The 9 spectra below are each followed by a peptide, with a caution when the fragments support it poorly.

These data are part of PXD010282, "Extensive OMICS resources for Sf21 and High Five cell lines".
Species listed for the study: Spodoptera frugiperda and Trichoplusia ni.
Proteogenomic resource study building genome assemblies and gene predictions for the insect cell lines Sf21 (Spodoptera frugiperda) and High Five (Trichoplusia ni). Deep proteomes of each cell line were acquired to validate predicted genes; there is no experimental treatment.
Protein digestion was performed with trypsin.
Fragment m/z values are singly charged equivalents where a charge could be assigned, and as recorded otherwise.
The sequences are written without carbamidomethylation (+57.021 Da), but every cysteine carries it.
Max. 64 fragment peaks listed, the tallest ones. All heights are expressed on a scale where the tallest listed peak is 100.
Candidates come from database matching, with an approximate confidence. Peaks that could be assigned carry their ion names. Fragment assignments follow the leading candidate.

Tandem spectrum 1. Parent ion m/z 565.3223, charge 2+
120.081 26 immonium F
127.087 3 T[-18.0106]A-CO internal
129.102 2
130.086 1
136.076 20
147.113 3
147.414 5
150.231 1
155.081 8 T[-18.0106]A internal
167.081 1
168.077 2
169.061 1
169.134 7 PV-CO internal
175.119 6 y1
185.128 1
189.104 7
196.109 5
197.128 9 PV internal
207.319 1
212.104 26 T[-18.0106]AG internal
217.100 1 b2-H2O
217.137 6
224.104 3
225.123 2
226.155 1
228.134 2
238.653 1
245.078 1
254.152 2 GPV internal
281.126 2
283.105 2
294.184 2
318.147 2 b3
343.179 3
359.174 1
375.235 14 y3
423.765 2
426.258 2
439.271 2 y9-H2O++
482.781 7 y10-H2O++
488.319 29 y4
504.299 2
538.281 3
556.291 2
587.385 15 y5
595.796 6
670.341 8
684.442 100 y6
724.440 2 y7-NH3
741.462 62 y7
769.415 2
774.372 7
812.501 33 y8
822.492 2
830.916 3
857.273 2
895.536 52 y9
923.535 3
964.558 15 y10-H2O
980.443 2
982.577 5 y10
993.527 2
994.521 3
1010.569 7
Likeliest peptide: FST[-18.0106]AGPVLSIR
Estimated confidence: 0.90
Mods: dehydration on T3

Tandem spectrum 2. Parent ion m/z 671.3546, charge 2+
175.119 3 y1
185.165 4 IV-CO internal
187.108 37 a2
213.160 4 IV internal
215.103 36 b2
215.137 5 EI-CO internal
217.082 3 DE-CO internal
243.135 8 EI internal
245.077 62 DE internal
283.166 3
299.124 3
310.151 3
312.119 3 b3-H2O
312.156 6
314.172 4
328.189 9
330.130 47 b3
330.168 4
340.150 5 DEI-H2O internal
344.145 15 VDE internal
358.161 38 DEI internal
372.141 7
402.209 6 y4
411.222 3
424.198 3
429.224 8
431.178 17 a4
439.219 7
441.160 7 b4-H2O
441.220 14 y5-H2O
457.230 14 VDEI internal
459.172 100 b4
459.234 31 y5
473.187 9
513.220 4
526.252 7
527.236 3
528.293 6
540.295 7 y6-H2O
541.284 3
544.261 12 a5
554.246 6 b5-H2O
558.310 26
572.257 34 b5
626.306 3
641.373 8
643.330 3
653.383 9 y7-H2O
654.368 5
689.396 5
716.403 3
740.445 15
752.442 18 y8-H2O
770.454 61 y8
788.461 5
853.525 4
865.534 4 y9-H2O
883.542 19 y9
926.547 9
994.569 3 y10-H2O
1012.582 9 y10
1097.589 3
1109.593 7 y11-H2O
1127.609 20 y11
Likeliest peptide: DVDEIVLVGGST[-18.0106]R
Estimated confidence: 0.55
Competing matches: DVDEIVLVGGS[-18.0106]TR, probability 0.35

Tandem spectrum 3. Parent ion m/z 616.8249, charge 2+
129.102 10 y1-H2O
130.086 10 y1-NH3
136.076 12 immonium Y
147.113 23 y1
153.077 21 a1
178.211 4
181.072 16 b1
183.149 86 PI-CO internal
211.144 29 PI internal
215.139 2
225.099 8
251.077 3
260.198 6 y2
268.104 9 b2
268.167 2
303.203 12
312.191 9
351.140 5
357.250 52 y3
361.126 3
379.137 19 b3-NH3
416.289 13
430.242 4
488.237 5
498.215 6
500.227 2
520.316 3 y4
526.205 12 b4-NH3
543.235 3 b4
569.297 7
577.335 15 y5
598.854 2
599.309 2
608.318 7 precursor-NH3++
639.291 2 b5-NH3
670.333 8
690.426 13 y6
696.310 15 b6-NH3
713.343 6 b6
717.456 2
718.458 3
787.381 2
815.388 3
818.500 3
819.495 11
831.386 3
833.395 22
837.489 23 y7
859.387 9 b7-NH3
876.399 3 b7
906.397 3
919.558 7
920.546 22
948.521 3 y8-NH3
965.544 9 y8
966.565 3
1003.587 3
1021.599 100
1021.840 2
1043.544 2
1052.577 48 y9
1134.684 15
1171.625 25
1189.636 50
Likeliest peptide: [+43.0058]-HSQFIGYPIK
Estimated confidence: 0.90
Mods: carbamylation on the N-terminus

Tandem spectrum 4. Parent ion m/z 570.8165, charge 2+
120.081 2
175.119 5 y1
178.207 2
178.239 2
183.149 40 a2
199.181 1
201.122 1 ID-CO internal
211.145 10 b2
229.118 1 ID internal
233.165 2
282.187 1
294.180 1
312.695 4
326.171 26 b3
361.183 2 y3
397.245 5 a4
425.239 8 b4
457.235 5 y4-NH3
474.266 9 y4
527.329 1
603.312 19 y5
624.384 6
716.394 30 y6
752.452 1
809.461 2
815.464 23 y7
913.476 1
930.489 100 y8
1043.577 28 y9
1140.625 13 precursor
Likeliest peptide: PIDVIEIGER
Estimated confidence: 0.99
Mods: none

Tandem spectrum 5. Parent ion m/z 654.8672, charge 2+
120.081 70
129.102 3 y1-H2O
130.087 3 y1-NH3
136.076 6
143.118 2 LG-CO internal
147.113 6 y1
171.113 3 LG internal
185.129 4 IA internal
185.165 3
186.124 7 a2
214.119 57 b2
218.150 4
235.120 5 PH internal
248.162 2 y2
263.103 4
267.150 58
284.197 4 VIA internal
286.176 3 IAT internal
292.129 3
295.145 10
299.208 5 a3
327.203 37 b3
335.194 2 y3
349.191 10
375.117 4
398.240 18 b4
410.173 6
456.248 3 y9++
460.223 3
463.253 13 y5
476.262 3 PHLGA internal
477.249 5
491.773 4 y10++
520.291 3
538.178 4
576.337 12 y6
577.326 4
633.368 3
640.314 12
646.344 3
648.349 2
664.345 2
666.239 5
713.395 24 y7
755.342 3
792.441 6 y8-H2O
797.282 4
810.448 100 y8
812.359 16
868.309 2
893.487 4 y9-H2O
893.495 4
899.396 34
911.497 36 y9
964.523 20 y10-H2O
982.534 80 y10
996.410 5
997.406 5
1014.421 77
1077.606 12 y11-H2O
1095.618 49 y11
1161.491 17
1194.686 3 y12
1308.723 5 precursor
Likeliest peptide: [+43.0058]-AVIATPHLGASTK
Estimated confidence: 0.85
Mods: carbamylation on the N-terminus

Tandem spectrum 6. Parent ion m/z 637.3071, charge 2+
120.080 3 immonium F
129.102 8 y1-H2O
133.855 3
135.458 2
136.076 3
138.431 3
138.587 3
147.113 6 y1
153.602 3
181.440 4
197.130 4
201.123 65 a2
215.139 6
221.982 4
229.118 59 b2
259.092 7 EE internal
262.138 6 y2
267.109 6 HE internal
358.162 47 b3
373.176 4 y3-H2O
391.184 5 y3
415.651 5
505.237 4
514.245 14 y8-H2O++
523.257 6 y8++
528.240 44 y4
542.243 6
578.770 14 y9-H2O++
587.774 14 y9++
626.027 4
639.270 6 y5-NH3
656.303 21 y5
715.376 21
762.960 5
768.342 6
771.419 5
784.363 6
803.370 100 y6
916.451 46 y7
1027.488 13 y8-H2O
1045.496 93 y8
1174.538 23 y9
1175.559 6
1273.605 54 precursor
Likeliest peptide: VEEIFQHEDK
Estimated confidence: 0.99
Mods: none

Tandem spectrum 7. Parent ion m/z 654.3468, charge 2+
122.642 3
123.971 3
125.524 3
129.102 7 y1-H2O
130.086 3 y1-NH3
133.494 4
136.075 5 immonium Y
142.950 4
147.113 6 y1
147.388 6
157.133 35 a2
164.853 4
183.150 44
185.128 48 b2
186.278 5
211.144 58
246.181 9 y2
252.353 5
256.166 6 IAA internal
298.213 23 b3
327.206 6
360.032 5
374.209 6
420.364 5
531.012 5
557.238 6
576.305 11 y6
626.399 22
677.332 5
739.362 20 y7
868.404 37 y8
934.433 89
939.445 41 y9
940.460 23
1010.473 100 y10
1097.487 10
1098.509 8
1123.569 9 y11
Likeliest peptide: ALIAAQ[+0.9840]YSGADVK
Estimated confidence: 0.99
Mods: deamidation on Q6

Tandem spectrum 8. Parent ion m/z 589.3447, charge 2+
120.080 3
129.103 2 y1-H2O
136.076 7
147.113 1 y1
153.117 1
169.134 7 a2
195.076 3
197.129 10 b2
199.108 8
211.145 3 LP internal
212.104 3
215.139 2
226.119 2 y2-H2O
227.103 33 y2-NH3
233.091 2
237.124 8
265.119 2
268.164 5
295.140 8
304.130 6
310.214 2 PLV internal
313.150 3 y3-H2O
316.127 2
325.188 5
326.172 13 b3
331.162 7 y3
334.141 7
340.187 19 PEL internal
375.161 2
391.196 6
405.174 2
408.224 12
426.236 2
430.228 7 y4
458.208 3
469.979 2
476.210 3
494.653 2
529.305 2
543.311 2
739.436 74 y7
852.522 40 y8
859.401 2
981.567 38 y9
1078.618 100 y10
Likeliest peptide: VPELPLVVSD[-18.0106]K
Estimated confidence: 0.80
Competing matches: VPELPLVVS[-18.0106]DK, probability 0.10

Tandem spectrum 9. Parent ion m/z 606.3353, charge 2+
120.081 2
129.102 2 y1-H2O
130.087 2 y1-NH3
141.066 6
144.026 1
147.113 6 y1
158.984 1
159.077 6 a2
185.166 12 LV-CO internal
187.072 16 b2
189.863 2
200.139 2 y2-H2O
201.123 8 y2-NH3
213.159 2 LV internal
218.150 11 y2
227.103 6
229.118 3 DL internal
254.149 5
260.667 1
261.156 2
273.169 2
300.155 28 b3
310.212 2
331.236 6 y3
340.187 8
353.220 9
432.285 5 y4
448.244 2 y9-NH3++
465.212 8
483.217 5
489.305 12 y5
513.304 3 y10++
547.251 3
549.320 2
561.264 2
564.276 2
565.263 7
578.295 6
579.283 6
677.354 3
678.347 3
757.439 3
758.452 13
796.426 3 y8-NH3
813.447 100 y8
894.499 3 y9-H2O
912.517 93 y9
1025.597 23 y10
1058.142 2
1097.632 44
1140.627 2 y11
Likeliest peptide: ADLVN[-17.0265]NLGTIAK
Estimated confidence: 0.35
Competing matches: ADLVNN[-17.0265]LGTIAK, probability 0.35